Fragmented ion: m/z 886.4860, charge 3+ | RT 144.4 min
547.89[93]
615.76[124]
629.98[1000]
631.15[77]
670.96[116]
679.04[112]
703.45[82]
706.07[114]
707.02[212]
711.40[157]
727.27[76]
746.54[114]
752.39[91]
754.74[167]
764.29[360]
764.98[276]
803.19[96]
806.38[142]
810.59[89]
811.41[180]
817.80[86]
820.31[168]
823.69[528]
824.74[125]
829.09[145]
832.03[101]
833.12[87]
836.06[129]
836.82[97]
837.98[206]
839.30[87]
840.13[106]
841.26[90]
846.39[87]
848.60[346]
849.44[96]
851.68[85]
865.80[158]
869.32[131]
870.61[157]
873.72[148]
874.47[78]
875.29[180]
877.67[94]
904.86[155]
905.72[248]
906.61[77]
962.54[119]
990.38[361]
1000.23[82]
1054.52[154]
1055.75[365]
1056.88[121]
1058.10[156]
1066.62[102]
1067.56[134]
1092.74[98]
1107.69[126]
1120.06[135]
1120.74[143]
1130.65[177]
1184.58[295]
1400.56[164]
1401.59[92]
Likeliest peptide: (+229.16)-TLLALC(+57.02)K(+229.16)PGDPALGLMEQTGN (confident)
Formula: C110[13C]8H199N27[15N]2O35S2
Calculated mass: 2656.4334 Da
Bond coverage: 8 of 20
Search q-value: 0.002
Protein: Ankyrin repeat protein (PAPYR_10338, A0ABQ8U654)
Residues: 840-860
Protein's organism: Paratrimastix pyriformis
Order not fixed by the main ion series: T1-L2, L3-K7, P8-G9, P11-A12, L13-L15, Q18-N21
Fragment annotation: {"b7++": 629.98, "b9++": 707.02, "b10++": 764.29, "b12++": 848.60, "y9+": 962.54, "b15++": 990.38, "b16++": 1055.75, "y19++": 1107.69, "b17++": 1120.06, "y11+": 1130.65}

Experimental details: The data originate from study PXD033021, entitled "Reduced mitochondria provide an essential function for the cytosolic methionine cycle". Derived from Paratrimastix pyriformis. Experimental condition: material: cells; tmt channels: differential centrifugation subcellular fractions (LOPIT). Digest: trypsin. Mass spectrometer Orbitrap Fusion, fragmentation CID. Low-resolution MS/MS; allow 0.5 m/z on fragment masses.